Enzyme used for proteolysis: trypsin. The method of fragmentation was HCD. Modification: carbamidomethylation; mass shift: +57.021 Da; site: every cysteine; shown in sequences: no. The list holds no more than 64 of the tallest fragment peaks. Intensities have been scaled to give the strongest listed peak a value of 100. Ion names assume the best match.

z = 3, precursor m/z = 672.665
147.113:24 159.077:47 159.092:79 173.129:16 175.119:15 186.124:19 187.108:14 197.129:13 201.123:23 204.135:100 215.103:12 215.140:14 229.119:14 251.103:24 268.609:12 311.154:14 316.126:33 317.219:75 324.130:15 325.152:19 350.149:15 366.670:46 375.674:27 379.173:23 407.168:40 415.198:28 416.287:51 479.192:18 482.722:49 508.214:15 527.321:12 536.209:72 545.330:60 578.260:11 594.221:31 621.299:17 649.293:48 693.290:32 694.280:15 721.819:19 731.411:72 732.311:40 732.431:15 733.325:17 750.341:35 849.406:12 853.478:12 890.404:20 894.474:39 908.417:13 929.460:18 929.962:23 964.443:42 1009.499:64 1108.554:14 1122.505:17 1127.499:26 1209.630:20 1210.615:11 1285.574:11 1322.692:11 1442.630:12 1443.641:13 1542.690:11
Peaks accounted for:
ion	m/z
y1 +K	147.113
y2 +G	204.135
y3 +I	317.219
y4 +V	416.287
y5 +E	545.330
y6 +W	731.411
y7 +Y	894.474
y8 +D	1009.499
y11 +LTV	1322.692
y16(2+)	929.460
b2 +SA	159.077
b7	694.280
b9 +LT	908.417
b11 +VD	1122.505
b12 +Y	1285.574
y2-18	186.124
y2-17	187.108
y5-18	527.321
b9-18	890.404
int TV-28	173.129
int LT-18	197.129
int TV	201.123
int VD	215.103
int LT	215.140
int EV	229.119
int GHE	324.130
int YW	350.149
int PDGH	407.168
int WEV	415.198
int YWE	479.192
int PDGHE	536.209
int YWEV	578.260
int DYWE	594.221
int PDGHEL	649.293
Imm-W	159.092
y16(2+)+i	929.962
Call: SAPDGHELTVDYWEVIGK 0.99
Molecular formula: C91H134N22O30
Calculated monoisotopic mass: 2014.9636 Da
Share of listed intensity explained: 65%
Bond coverage: 11 of 17